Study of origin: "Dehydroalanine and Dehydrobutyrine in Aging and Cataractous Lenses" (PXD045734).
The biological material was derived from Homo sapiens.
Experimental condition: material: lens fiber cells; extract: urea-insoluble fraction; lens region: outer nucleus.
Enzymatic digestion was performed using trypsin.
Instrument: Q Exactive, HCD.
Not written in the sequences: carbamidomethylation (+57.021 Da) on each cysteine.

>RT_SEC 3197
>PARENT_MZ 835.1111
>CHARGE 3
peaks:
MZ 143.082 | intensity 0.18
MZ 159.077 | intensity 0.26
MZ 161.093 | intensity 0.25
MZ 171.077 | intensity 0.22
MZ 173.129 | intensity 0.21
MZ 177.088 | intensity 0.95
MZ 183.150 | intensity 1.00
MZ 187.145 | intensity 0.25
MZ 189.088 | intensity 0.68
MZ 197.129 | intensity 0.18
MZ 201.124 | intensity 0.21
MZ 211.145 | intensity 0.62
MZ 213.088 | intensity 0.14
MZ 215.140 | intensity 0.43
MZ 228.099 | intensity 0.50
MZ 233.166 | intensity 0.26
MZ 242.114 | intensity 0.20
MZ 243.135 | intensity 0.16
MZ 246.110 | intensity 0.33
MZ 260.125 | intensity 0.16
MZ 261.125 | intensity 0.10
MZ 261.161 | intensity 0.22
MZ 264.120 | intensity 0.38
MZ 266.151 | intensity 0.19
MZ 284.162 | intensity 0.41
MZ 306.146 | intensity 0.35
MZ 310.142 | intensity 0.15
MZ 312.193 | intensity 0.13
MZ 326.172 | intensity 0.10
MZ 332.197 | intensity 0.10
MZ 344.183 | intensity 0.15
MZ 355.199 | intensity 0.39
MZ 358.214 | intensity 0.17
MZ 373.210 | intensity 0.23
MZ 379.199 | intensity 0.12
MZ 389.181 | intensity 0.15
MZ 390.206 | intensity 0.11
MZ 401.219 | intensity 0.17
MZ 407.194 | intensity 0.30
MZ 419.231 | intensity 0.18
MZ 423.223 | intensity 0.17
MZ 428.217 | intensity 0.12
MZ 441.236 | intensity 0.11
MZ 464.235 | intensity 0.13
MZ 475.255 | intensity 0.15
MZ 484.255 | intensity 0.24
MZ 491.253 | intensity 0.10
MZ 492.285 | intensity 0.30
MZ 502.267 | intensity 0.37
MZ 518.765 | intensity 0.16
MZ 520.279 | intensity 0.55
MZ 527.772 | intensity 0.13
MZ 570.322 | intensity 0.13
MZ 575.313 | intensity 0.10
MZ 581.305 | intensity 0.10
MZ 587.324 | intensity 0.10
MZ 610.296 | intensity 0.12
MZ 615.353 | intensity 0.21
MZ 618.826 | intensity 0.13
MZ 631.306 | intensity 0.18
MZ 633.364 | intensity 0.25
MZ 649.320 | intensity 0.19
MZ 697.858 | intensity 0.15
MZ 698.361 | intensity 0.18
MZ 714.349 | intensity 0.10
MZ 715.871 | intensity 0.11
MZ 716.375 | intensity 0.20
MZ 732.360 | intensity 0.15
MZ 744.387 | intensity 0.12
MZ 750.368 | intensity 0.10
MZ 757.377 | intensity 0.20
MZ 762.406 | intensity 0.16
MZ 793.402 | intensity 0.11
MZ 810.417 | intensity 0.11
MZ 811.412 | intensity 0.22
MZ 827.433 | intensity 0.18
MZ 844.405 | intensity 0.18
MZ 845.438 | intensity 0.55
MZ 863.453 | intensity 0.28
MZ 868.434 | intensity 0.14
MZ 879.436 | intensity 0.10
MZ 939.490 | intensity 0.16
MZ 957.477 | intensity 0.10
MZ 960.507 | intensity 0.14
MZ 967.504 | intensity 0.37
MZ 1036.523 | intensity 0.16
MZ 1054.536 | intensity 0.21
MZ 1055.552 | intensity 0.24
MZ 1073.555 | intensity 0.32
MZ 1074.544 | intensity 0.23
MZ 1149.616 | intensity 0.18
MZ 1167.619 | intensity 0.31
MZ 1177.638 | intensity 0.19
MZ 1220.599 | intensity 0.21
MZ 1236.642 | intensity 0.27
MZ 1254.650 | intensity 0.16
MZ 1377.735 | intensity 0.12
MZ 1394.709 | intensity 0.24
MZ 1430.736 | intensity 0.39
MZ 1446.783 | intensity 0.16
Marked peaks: y2 (177.088), y3 (264.120), y5 (464.235), y8++ (379.199), y12 (1220.599), y14 (1430.736), y14++ (715.871), b2 (215.140), b4 (373.210), b5 (520.279), b6 (633.364), b7 (762.406), b8 (863.453), b9 (960.507), y2-H2O (159.077), y3-H2O (246.110), b2-H2O (197.129), b3-H2O (284.162), b4-H2O (355.199), b5-H2O (502.267), b6-H2O (615.353), b8-H2O (845.438), b20-NH3++ (1055.552), a2 (187.145), a5 (492.285), TSA-H2O internal (242.114), TSA internal (260.125), SAF internal (306.146), TPI internal (312.193), IET-H2O internal (326.172), AFI internal (332.197), IET internal (344.183), PLF internal (358.214), FIE internal (390.206), TSAF internal (407.194), SAFI internal (419.231), IETP internal (441.236), FIET internal (491.253), PLFTQ internal (587.324)
Peptide: LTSAFIETPIPLFTQSHGVSLSTG
How sure: very high
Elemental formula: C114H179N27O36
Calculated monoisotopic mass: 2502.3006 Da
Precursor mass error: +4.3 ppm
Explained intensity: 44%
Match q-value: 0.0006
From protein: Filensin (BFSP1, Q12934)
Protein positions: 320-343
Precursor neutral mass: 2502.311 Da